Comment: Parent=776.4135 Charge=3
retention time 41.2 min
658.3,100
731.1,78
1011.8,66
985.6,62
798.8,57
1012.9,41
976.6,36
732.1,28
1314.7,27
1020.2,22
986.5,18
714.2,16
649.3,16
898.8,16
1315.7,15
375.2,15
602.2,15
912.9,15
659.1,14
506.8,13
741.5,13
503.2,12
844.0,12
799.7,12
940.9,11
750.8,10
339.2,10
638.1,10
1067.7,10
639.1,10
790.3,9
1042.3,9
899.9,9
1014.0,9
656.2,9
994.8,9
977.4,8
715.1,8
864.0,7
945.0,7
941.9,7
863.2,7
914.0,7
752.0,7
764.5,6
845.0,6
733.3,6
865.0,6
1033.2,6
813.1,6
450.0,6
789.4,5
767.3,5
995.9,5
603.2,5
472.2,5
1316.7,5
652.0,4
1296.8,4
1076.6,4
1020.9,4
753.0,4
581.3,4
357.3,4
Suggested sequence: (cam)-VSLPNYPAIPSDATLEVQSLR
P(correct): 65%
Alternatives: anything else (35%)
Fragment assignments: 339.2 = b3-H2O+; 375.2 = y3+; 503.2 = y4+; 506.8 = b9++; 602.2 = y5+; 603.2 = y5+ isotope; 649.3 = y12-H2O++; 656.2 = b12++; 658.3 = y12++; 714.2 = b6-NH3+ or y6-NH3+; 731.1 = y6+ or b6+; 741.5 = y14-H2O++; 750.8 = y14++; 798.8 = y15++ or b15++; 863.2 = b16++; 912.9 = b17++; 976.6 = b18++; 985.6 = y18++; 1011.8 = b19-H2O++; 1020.2 = b19++; 1042.3 = y19++

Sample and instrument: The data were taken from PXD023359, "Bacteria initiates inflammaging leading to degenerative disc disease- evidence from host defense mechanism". The sample originates from Homo sapiens. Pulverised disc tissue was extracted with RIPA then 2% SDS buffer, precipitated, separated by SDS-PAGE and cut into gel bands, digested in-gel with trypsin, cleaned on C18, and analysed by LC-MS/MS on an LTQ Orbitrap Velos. Experimental condition: clinical group: normal disc. Digest: trypsin. Which instrument and fragmentation? LTQ Orbitrap Velos and CID. Fragments were measured at unit resolution, so match them within 0.5 m/z.